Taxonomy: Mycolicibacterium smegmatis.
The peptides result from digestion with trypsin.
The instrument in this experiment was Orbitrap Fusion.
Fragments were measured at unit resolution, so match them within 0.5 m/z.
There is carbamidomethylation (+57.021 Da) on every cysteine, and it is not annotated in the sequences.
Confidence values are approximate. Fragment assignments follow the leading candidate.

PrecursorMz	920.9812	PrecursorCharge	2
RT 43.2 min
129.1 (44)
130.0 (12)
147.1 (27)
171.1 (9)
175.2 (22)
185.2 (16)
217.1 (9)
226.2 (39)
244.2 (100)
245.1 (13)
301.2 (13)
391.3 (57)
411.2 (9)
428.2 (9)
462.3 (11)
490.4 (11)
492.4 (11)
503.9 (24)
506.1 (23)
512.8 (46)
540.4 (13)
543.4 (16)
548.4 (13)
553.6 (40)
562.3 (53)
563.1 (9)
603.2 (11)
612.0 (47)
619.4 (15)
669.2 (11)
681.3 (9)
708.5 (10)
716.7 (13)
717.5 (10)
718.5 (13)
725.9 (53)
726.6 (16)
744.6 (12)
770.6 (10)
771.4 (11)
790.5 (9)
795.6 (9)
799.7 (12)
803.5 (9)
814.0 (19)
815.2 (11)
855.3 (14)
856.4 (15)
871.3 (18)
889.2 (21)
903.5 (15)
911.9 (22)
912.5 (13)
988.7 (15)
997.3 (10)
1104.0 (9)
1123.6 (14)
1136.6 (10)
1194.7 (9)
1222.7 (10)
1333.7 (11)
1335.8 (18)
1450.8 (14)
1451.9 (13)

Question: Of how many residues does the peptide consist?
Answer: Its length is 16 residues.

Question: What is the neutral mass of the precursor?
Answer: Using (m/z − 1.00728) × 2, the mass is 1839.948 Da.

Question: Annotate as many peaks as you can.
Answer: {"147.1": "y1 +K", "391.3": "y3 +FP", "506.1": "y4 +D", "619.4": "y5 +L", "718.5": "y6 +V", "814.0": "y14^2", "428.2": "b4", "543.4": "b5 +D", "462.3": "b8^2 +HNE", "512.8": "b9^2 +T", "1123.6": "b10 +V", "562.3": "b10^2", "1222.7": "b11 +V", "612.0": "b11^2", "1335.8": "b12 +L", "1450.8": "b13 +D", "725.9": "b13^2", "129.1": "y1-18", "226.2": "y2-18", "411.2": "b4-17", "244.2": "y2 or a3", "911.9": "precursor-18^2", "1451.9": "b13 iso1"}

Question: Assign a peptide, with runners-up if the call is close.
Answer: LTGRDHNETVVLDFPK
How sure: secure

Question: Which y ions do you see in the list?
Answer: y1, y3, y4, y5, y6 and y14.

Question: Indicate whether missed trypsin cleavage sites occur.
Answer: The number of missed sites is 1: after R4.

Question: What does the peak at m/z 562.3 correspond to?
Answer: m/z 562.3 is labelled b10^2, which refers to the first 10 residues (LTGRDHNETV), charge 2+.